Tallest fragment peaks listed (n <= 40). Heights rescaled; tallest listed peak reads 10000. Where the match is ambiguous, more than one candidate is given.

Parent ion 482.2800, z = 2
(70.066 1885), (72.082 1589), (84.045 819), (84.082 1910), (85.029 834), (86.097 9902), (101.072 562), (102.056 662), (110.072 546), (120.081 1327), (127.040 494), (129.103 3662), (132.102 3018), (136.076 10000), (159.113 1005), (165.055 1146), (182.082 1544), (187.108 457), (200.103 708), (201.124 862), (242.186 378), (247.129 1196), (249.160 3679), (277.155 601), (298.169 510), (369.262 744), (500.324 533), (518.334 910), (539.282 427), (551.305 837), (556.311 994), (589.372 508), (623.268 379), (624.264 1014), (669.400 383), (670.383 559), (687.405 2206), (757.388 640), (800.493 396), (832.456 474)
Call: YLKIAQDL
Conf.: firm
Mass error: +1.8 ppm
Backbone bonds with an ion: 6 of 7
Measured neutral mass: 962.545 Da
Residues the ladder does not order: K3-I4
Ion assignments: y(1) +L (132.102); y(2) +D (247.129); y(6) (687.405); y(7) +L (800.493); b(2) +YL (277.155); b(4) +KI (518.334); b(5) +A (589.372); b(7) +QD (832.456); y(6)-H2O (669.400); y(6)-NH3 (670.383); b(4)-H2O (500.324); a(2) (249.160); internal AQ (200.103); internal LK (242.186); imm. Q-NH3 (84.045); imm. K-NH3 (84.082); imm. L/I (86.097); imm. Q (101.072); imm. Y (136.076)

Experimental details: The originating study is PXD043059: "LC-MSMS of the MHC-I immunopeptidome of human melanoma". organism=Homo sapiens. Undigested sample; no protease applied. The data come from orbitrap.